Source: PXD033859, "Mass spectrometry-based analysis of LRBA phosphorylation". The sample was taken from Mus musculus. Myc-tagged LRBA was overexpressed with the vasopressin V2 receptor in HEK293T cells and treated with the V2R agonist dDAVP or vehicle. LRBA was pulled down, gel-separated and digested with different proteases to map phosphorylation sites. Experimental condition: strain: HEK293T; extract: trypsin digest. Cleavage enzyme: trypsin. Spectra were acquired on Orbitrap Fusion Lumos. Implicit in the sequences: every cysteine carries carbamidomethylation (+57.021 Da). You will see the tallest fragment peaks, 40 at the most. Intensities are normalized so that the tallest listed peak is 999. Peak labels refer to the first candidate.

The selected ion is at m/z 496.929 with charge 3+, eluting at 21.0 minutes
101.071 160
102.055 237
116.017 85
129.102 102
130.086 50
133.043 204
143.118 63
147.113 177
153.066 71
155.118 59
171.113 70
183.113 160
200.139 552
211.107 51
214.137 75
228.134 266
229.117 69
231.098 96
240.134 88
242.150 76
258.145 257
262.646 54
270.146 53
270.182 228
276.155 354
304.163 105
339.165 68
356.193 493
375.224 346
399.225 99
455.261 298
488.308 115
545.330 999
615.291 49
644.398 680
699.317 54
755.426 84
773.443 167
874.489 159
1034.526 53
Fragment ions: 101.071 = imm. Q, 102.055 = imm. E, 129.102 = y1-H2O, 130.086 = y1-NH3, 133.043 = imm. C(cam), 143.118 = internal GL-CO, 147.113 = y1, 171.113 = internal GL, 200.139 = a2, 211.107 = b2-NH3, 228.134 = b2, 229.117 = internal EV, 231.098 = internal TE, 242.150 = internal LQ, 258.145 = y2-H2O, 270.182 = internal VGL, 276.155 = y2, 339.165 = b3-NH3, 356.193 = b3, 375.224 = y3, 399.225 = internal EVGL, 455.261 = b4, 488.308 = y4, 545.330 = y5, 615.291 = b5, 644.398 = y6, 699.317 = b6-NH3, 755.426 = y7-H2O, 773.443 = y7, 874.489 = y8, 1034.526 = y9
Ranked matches:
#1 NLQVCTEVGLVEK (confidence 99%)
PTMs: only the fixed ones
Monoisotopic mass: 1487.7654 Da
Bond coverage: 11 of 12
From protein: Lipopolysaccharide-responsive and beige-like anchor protein (Lrba, Q9ESE1)
Residues: 124-136
Taxon: Mus musculus
Measured neutral mass: 1487.765 Da